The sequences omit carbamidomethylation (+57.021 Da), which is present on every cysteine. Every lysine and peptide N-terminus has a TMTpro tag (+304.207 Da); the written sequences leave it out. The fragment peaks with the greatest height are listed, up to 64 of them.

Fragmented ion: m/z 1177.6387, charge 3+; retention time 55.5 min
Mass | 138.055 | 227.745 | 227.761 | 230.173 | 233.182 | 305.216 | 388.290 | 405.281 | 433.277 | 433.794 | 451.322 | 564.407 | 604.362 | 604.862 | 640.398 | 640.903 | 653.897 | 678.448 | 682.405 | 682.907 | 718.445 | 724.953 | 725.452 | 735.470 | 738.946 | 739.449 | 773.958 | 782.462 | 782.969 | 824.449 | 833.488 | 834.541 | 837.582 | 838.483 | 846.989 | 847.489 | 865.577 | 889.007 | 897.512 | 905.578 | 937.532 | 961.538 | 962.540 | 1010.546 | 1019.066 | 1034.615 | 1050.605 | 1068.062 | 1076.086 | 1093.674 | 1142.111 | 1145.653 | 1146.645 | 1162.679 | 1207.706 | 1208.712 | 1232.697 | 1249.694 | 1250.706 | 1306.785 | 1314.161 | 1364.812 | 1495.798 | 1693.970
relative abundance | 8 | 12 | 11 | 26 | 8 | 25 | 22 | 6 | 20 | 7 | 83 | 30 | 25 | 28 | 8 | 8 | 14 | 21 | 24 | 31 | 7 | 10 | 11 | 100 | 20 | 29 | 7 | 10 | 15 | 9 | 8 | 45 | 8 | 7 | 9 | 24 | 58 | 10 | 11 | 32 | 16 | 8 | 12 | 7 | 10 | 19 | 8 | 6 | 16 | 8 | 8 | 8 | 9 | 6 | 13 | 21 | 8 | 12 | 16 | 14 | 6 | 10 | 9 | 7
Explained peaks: tag ion (305.216) | a1 (405.281) | b1 (433.277) | y1 (451.322) | y2 (564.407) | b5²⁺ (604.362) | b5²⁺ iso1 (604.862) | b6²⁺ (653.897) | y3 (678.448) | b7²⁺ (682.405) | b7²⁺ iso1 (682.907) | y4-NH3 (718.445) | y4 (735.470) | b8²⁺ (738.946) | b8²⁺ iso1 (739.449) | b9-NH3²⁺ (773.958) | b9²⁺ (782.462) | b9²⁺ iso1 (782.969) | y5 (834.541) | a2 (837.582) | b10-NH3²⁺ (838.483) | b10²⁺ (846.989) | b10²⁺ iso1 (847.489) | b2 (865.577) | b11-NH3²⁺ (889.007) | b11²⁺ (897.512) | y6 (905.578) | b12²⁺ (961.538) | y7 (1034.615) | b4 (1093.674) | y8-NH3 (1145.653) | y8 (1162.679) | b5 (1207.706) | b5 iso1 (1208.712) | y9-NH3 (1232.697) | b6 (1306.785)
Matches:
- QKPMNVGLSETQNGGMSQEAVGNIK isolated at M+1 (prob. 0.60)
- QKPMNVGLSETQN[+0.9840]GGMSQEAVGNIK (prob. 0.25)
A deamidated peptide is hard to tell from a heavier isotope of the unmodified one.
From protein: ATP-dependent RNA helicase DDX18 (DDX18, Q9NVP1)
Protein positions: 58-82
Organism: Homo sapiens
Observed mass: 3529.894 Da (M+1 peak)

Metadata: Species sampled: Homo sapiens. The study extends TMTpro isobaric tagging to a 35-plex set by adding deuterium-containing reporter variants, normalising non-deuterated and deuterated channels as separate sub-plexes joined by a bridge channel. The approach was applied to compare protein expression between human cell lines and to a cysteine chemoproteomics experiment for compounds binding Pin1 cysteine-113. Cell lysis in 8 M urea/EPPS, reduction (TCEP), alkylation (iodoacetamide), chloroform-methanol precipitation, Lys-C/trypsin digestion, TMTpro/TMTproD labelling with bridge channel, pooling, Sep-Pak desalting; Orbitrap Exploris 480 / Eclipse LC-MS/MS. Sample details: material: cells. The proteins had been digested by trypsin. Method used for fragmentation: HCD.